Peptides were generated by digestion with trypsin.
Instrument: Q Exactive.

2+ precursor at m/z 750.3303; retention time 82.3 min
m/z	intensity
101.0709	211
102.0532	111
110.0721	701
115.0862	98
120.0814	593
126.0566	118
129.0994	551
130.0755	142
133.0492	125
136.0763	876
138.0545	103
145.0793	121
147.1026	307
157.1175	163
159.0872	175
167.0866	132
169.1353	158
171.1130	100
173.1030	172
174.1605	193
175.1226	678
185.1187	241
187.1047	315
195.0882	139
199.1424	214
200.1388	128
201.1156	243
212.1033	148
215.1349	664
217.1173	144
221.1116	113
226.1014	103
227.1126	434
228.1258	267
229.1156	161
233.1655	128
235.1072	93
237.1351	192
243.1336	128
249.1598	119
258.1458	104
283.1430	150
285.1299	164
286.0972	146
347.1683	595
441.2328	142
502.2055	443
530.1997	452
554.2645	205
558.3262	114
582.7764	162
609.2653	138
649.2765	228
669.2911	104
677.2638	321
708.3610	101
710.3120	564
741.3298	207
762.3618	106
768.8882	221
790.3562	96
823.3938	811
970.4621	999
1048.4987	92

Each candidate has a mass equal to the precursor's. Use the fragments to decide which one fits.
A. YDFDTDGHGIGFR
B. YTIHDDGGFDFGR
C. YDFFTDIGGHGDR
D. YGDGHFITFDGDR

D
Looking at matched b and y ions, we get 0 for A, 0 for B, 1 for C and 10 for D.

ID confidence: high, 99%
Peak labels: immonium H = 110.0721, immonium F = 120.0814, immonium Y = 136.0763, int(GH) = 195.0882, y3+ = 347.1683, a5+ = 502.2055, b5+ = 530.1997, y9++ = 554.2645, y10++ = 582.7764, y5+ = 609.2653, a6+ = 649.2765, b6+ = 677.2638, y6+ = 710.3120, parent-H2O++ = 741.3298, a7+ = 762.3618, b7+ = 790.3562, y7+ = 823.3938, y8+ = 970.4621